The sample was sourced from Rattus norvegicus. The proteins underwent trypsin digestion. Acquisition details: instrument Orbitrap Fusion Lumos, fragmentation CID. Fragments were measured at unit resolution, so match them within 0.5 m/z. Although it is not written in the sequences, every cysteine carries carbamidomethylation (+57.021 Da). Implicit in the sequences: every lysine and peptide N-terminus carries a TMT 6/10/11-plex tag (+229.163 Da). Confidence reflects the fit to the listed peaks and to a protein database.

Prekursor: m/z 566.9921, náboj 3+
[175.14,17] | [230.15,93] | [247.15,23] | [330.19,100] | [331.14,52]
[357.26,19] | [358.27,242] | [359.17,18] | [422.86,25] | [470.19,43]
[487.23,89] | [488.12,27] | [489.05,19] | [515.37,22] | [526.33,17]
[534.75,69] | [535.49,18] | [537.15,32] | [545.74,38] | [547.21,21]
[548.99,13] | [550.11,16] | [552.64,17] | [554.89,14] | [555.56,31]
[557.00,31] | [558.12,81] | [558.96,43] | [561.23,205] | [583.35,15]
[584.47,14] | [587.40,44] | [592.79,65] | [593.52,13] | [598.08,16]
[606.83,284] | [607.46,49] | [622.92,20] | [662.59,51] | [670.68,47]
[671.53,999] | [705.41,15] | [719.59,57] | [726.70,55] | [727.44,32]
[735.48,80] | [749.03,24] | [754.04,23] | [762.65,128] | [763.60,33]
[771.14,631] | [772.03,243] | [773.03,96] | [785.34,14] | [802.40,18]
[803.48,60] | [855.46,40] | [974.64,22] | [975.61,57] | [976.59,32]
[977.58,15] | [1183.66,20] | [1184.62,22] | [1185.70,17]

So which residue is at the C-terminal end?
Residue: arginine (R).

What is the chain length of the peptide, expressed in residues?
The peptide has 12 residues.

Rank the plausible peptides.
* QPAGSGQKPQSR: 99%

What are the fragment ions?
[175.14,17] none | [230.15,93] none | [247.15,23] none | [330.19,100] a1+ | [331.14,52] none
[357.26,19] none | [358.27,242] b1+ | [359.17,18] b1+ isotope | [422.86,25] y5++ | [470.19,43] y4-NH3+
[487.23,89] y4+ | [488.12,27] y4+ isotope | [489.05,19] none | [515.37,22] y7++ | [526.33,17] none
[534.75,69] none | [535.49,18] none | [537.15,32] none | [545.74,38] none | [547.21,21] none
[548.99,13] none | [550.11,16] none | [552.64,17] none | [554.89,14] none | [555.56,31] none
[557.00,31] none | [558.12,81] none | [558.96,43] none | [561.23,205] prec-H2O+++ | [583.35,15] none
[584.47,14] none | [587.40,44] y9++ | [592.79,65] none | [593.52,13] none | [598.08,16] none
[606.83,284] b8++ | [607.46,49] none | [622.92,20] y10++ | [662.59,51] none | [670.68,47] none
[671.53,999] y11++ | [705.41,15] none | [719.59,57] b10++ | [726.70,55] none | [727.44,32] b6+
[735.48,80] none | [749.03,24] none | [754.04,23] b11-H2O++ | [762.65,128] none | [763.60,33] none
[771.14,631] none | [772.03,243] none | [773.03,96] none | [785.34,14] none | [802.40,18] none
[803.48,60] none | [855.46,40] b7+ | [974.64,22] none | [975.61,57] none | [976.59,32] none
[977.58,15] none | [1183.66,20] none | [1184.62,22] none | [1185.70,17] none

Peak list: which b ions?
b1, b6, b7, b8 and b10.

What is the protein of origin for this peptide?
Nucleolar and coiled-body phosphoprotein 1 (Nolc1, P41777), residues 417 to 428.

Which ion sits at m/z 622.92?
m/z: 622.92 | Ion: y10++ | Description: the last 10 residues (AGSGQKPQSR), charge 2+

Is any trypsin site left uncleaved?
No missed cleavages.